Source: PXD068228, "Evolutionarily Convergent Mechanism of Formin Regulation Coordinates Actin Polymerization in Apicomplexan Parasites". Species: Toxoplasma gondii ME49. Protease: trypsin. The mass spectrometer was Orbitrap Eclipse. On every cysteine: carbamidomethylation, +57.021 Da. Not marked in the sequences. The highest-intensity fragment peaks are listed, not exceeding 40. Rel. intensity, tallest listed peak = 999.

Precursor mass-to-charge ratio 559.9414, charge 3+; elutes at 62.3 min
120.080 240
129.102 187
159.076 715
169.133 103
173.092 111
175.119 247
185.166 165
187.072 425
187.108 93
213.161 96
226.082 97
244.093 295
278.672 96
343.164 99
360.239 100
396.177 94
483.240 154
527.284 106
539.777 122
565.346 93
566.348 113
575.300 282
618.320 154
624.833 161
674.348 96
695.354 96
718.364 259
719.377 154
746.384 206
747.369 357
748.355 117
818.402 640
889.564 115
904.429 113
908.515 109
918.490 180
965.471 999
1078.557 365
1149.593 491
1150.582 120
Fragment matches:
ion	m/z
F immonium	120.08
a2	159.08
y1	175.12
b2	187.07
b3-H2O	226.08
b3	244.09
internal GGEV	343.16
y3	360.24
y8²⁺	483.24
y9²⁺	539.78
y10²⁺	575.30
y5	618.32
y11²⁺	624.83
y14²⁺	746.38
y6	747.37
y7	818.40
y8	965.47
y9	1078.56
y10	1149.59
Peptide: DAGGEVALFAEEEGKR
Est. probability: 99%
Alternative assignments: n/a
PTMs: none
Formula: C71H112N20O27
Mass error: +1.1 ppm
Matched intensity: 70%
Backbone bonds with an ion: 11 of 15
Source protein: Transcription elongation factor SPT6 (SPT6, S8ESH5)
Protein positions: 1253-1268
Neutral mass: 1676.802 Da
Residues the ladder does not order: D1-A2, G4-E5, G14-K15